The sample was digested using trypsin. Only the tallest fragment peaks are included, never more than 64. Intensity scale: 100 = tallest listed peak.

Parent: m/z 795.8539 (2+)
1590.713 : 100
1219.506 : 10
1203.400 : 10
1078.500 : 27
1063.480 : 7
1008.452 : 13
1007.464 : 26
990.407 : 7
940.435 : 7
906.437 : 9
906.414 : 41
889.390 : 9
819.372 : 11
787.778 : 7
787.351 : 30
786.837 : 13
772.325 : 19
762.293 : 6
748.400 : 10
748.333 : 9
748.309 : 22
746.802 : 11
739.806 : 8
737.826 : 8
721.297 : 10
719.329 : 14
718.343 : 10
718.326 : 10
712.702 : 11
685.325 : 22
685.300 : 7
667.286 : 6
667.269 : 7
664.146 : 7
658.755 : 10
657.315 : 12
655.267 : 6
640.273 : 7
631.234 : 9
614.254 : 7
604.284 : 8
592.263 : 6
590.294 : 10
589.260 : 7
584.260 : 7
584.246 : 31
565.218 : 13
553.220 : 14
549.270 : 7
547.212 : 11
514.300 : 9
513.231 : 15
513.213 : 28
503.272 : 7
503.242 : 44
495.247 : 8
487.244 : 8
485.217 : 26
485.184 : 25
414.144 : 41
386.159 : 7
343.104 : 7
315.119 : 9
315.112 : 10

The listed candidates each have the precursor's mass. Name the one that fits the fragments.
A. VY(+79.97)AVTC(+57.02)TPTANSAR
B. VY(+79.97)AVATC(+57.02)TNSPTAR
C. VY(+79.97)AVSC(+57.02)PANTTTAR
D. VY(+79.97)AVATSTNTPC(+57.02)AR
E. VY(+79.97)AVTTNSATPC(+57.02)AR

D
Matches among the b and y ions: 5 for A, 8 for B, 4 for C, 13 for D and 7 for E.

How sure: 99%
Fragment matches:
1590.71 p
503.24 y4
906.41 y8
414.14 b3
584.25 b5
787.35 p-NH3 2+
513.21 b4
1078.50 y10
1007.46 y9
485.22 a4
485.18 internal-Y(+79.97)AVA
772.33 b7
786.84 p-H2O 2+
819.37 y7
315.11 a2
718.33 y6
889.39 y8-NH3
604.28 y5
685.30 b6
343.10 b2
667.29 b6-H2O